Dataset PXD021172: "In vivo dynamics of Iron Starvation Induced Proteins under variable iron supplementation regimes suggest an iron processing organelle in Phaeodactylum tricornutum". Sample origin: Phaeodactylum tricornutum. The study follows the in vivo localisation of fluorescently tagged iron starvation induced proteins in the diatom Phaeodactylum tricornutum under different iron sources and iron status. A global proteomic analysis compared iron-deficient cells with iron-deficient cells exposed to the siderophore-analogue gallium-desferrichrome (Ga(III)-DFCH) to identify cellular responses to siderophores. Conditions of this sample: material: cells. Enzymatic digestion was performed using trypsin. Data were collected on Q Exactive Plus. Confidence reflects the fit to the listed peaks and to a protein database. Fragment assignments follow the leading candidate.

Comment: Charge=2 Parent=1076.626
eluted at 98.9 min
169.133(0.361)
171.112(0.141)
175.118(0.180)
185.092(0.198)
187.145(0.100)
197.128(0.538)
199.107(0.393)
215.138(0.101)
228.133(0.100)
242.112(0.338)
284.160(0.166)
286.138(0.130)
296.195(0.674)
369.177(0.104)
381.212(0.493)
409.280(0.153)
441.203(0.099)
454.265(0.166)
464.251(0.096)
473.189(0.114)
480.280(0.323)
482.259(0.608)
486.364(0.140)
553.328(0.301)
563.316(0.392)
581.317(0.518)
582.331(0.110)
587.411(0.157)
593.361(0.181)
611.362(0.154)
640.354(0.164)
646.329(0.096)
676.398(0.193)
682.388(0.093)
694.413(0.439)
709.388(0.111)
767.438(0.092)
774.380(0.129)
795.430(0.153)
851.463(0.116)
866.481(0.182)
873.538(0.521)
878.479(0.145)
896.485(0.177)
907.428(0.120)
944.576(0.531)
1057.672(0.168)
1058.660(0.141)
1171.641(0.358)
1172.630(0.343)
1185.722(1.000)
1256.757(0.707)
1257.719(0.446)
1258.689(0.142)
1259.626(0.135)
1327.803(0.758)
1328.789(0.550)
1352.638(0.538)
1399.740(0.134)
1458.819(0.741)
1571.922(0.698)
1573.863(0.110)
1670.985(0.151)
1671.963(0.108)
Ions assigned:
y13 1185.72
y15 1327.80
y16 1458.82
y14 1256.76
y17 1571.92
internal PVV 296.20
b5 482.26
internal PV 197.13
y10 944.58
y9 873.54
internal PSPV 381.21
b7 694.41
b2 199.11
b6-H2O 563.32
internal PV-CO 169.13
internal PSPVV 480.28
internal PS 185.09
b7-H2O 676.40
y13++ 593.36
b9 896.49
y11 1057.67
a5 454.27
internal SPV 284.16
y5 587.41
internal PVVL 409.28
y18 1670.99
b9-H2O 878.48
a2 171.11
y4 486.36
b3 286.14
internal TL 215.14
internal TL-CO 187.15
b5-H2O 464.25
Matches:
  TPSPVVLMAAGALAGSAATLLLK | 99%
PTMs: none; Formula: C97H170N24O28S; Share of listed intensity explained: 65%; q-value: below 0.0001; Source protein: fructose-bisphosphate aldolase (Fba3, B7G4R3); Taxon: Phaeodactylum tricornutum; Stretches of unproven order: T1-P2, P4-V5, G11-A12, G15-A18, L20-K23